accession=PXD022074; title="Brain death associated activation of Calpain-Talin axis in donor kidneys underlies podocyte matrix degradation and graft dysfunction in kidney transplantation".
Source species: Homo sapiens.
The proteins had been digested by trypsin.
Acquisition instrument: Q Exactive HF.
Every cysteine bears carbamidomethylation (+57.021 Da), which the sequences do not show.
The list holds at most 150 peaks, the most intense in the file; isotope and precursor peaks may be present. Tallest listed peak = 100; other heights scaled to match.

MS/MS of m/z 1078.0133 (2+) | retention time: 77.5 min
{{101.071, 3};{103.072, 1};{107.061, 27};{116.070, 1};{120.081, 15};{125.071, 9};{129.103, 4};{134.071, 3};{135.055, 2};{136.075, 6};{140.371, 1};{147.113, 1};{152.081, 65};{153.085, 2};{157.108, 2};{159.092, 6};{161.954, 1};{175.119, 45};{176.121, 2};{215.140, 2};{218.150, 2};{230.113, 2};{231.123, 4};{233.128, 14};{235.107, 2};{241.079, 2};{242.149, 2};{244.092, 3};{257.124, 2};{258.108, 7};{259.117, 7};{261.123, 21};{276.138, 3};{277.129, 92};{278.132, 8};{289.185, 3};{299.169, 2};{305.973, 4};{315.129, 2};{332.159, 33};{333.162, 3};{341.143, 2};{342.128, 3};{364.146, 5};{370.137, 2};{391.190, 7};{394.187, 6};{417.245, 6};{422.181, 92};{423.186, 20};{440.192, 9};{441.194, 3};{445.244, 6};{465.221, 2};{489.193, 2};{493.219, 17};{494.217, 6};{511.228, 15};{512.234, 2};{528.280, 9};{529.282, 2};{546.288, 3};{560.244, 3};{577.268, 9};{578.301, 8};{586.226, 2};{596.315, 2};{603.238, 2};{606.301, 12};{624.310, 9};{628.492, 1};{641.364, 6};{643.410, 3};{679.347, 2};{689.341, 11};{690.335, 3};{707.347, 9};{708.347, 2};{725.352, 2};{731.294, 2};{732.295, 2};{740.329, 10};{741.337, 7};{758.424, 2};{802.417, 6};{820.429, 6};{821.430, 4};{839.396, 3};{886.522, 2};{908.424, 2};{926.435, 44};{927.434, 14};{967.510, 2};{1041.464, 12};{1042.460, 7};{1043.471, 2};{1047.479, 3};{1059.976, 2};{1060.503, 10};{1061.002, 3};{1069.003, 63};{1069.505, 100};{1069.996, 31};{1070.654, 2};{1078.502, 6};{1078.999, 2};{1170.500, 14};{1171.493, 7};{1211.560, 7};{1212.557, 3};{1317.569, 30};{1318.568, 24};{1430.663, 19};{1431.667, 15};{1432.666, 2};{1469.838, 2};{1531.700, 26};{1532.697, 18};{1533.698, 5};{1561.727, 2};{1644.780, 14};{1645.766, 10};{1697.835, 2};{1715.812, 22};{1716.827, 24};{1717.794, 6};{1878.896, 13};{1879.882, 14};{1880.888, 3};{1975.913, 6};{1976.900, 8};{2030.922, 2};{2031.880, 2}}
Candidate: (ac)-HPYALTLFEDSVYWTDR
Probability: 85%
Not ruled out: something unlisted (prob. 15%)
PTMs: acetylation on the N-terminus
Calculated mass: 2154.0058 Da
Backbone bonds with an ion: 15 of 16
Protein match: Low-density lipoprotein receptor-related protein 2 (LRP2, P98164)
Protein positions: 1644-1660
Precursor neutral mass: 2154.012 Da
Peak assignments:
mz,ion
175.119,y1
391.190,y3
577.268,y4
740.329,y5
839.396,y6
926.435,y7
1041.464,y8
1170.500,y9
1317.569,y10
1430.663,y11
1531.700,y12
1644.780,y13
1715.812,y14
1878.896,y15
1975.913,y16
277.129,b2
440.192,b3
511.228,b4
624.310,b5
725.352,b6
157.108,y1-18
560.244,y4-17
908.424,y7-18
1697.835,y14-18
259.117,b2-18
422.181,b3-18
493.219,b4-18
606.301,b5-18
707.347,b6-18
820.429,b7-18
967.510,b8-18
1211.560,b10-18
152.081,a1
596.315,a5
1069.003,p-18(2+)
1069.505,p-17(2+)
215.140,internal LT
233.128,internal PY-28
235.107,internal YA
261.123,internal PY
332.159,internal PYA
445.244,internal PYAL
546.288,internal PYALT
120.081,immonium F
136.075,immonium Y
159.092,immonium W
153.085,a1 iso1
176.121,y1 iso1
278.132,b2 iso1
333.162,internal PYA iso1
423.186,b3-18 iso1
441.194,b3 iso1
494.217,b4-18 iso1
512.234,b4 iso1
708.347,b6-18 iso1
741.337,y5 iso1
821.430,b7-18 iso1
927.434,y7 iso1
1042.460,y8 iso1
1043.471,y8 iso2
1171.493,y9 iso1
1212.557,b10-18 iso1
1318.568,y10 iso1
1431.667,y11 iso1
1432.666,y11 iso2
1532.697,y12 iso1
1533.698,y12 iso2
1716.827,y14 iso1
1976.900,y16 iso1